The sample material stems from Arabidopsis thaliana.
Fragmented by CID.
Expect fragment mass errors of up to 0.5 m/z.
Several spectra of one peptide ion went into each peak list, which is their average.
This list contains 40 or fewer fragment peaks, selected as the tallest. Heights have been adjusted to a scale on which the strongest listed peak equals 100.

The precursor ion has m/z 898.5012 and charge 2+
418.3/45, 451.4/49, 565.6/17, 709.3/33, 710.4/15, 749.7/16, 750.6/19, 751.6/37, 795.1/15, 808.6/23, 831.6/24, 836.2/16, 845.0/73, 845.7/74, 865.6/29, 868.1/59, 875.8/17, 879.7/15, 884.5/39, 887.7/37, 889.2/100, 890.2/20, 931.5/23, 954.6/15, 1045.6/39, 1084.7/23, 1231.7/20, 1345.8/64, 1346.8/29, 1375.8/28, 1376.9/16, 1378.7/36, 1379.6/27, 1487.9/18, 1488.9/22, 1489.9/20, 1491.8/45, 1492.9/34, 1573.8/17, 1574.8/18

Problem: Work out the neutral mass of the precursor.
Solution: It is 1794.988 Da, since (m/z − 1.00728) × 2 gives that value.

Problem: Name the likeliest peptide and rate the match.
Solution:
* (itraq8)-IFWGGPGPNDK(itraq8) (confident)

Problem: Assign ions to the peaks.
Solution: 418.3 [b1]; 451.4 [y1]; 565.6 [b2]; 751.6 [b3]; 808.6 [b4]; 865.6 [b5]; 889.2 [p-H2O^2]; 931.5 [y6]; 1045.6 [y8]; 1231.7 [y9]; 1345.8 [b10]; 1346.8 [b10+i]; 1378.7 [y10]; 1379.6 [y10+i]